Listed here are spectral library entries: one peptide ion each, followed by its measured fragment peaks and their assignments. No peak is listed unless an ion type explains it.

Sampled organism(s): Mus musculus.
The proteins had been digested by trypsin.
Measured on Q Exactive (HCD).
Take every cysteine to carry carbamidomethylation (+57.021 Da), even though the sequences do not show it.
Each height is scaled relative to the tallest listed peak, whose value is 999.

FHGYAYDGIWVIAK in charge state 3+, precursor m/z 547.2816
120.081	999	immonium F
129.102	385	y1-18
130.086	232	y1-17
136.076	740	immonium Y
147.113	480	y1
159.092	811	immonium W
200.139	370	y2-18
218.150	267	y2
285.135	199	b2
300.179	130	y5-17^2+
331.234	262	y3
430.304	167	y4
576.259	189	b5
616.384	398	y5
739.324	147	b6
911.367	219	b8
Probability correct: 99%

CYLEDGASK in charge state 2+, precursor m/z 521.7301
84.045	84	immonium E-18
84.081	229	immonium K-17
86.097	417	immonium L/I
102.055	71	immonium E
129.102	422	y1-18
130.086	101	y1-17
133.043	380	a1
136.075	174	immonium Y
147.113	181	y1
159.076	44	AS internal
216.134	51	y2-18
234.145	171	y2
245.077	34	ED internal
296.106	999	a2
305.183	32	y3
324.101	234	b2
362.203	161	y4
437.183	64	b3
477.231	177	y5
512.722	65	prec-18^2+
513.220	65	prec-17^2+
588.260	65	y6-18
606.273	258	y6
719.357	582	y7
882.426	84	y8
Probability correct: 99%